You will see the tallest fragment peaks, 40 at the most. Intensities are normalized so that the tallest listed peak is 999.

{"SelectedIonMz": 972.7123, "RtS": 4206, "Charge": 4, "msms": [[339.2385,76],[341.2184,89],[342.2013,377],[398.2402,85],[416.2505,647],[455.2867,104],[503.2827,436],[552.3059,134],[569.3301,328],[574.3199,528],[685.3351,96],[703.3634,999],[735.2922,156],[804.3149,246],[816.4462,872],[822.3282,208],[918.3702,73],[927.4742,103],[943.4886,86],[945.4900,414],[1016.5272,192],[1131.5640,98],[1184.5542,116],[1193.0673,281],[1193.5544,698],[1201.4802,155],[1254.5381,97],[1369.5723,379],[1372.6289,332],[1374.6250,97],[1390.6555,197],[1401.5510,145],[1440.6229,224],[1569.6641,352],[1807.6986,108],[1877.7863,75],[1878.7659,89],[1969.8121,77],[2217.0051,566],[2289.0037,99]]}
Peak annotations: 703.3634 (y_7), 816.4462 (y_8), 416.2505 (y_4), 2217.0051 (y_21), 574.3199 (y_6), 503.2827 (y_5), 945.4900 (y_9), 342.2013 (b_3), 1372.6289 (b_13-H2O), 569.3301 (b_5), 1390.6555 (b_13), 1016.5272 (y_10), 552.3059 (b_5-NH3), 455.2867 (b_4), 927.4742 (y_9-H2O), 1131.5640 (y_11), 341.2184 (int. LLN), 1878.7659 (y_18), 943.4886 (b_8), 398.2402 (y_4-H2O), 339.2385 (int. PIK)
Possible identities: {"VELLNPNYSGTDSIPAPIKATDDDDDDAEIEASPTAK": "90%"}
Modified residues: none; Theoretical neutral mass: 3886.8120 Da; Precursor error: +2.1 ppm; Cleavages seen: 15 of 36; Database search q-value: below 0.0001; Protein's organism: Sordaria macrospora; Observed mass: 3886.820 Da

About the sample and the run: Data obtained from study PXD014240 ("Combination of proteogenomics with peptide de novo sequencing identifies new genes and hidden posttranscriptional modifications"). The sample was sourced from Sordaria macrospora. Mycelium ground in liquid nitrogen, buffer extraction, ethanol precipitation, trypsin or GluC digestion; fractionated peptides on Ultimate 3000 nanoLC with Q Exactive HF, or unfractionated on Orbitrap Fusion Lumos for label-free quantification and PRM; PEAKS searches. Sample conditions: strain: R19027 (wild type); genotype: wild type; genome: PRJNA391581; material: mycelium; time: 7 days; medium: BMM liquid medium; method: trypsin digestion, pH 8. Digest: trypsin.